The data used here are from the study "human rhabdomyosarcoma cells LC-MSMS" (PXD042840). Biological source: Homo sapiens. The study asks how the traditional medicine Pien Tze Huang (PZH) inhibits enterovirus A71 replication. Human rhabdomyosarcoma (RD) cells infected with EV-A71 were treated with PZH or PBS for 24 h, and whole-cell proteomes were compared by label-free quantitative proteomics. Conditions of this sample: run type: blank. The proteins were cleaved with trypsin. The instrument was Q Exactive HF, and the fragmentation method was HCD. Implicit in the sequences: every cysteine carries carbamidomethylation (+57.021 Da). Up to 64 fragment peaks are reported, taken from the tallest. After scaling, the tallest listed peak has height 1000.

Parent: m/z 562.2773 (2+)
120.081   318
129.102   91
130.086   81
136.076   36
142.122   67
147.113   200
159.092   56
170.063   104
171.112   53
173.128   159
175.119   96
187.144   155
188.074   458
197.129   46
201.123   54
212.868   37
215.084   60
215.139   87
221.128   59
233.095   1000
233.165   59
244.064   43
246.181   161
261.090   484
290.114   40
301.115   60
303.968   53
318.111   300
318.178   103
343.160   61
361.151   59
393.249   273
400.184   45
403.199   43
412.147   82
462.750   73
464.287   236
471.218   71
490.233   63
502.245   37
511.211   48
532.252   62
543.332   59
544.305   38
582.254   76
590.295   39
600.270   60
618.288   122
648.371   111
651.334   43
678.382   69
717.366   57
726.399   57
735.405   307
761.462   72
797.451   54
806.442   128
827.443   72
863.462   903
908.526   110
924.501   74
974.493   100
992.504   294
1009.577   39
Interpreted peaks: [(120.081, "immonium F"), (129.102, "y1-H2O"), (130.086, "y1-NH3"), (147.113, "y1"), (171.112, "VA internal"), (233.095, "a2"), (246.181, "y2"), (261.090, "b2"), (290.114, "a3"), (301.115, "GAGD internal"), (318.111, "b3"), (318.178, "VAF internal"), (343.160, "AGDV internal"), (393.249, "y3"), (464.287, "y4"), (678.382, "y6"), (735.405, "y7"), (806.442, "y8"), (863.462, "y9"), (974.493, "y10-H2O"), (992.504, "y10")]
Plausible peptides: {"MEGAGDVAFVK": 0.99}
Elemental formula: C49H78N12O16S; Calculated monoisotopic mass: 1122.5379 Da; Precursor error: +1.9 ppm; Matched intensity: 61%; Backbone bonds with an ion: 9 of 10; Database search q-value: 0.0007; Source protein: Serotransferrin (TF, Q29443); Organism: Bos taurus; Precursor neutral mass: 1122.540 Da; Specificity: one end was not made by the enzyme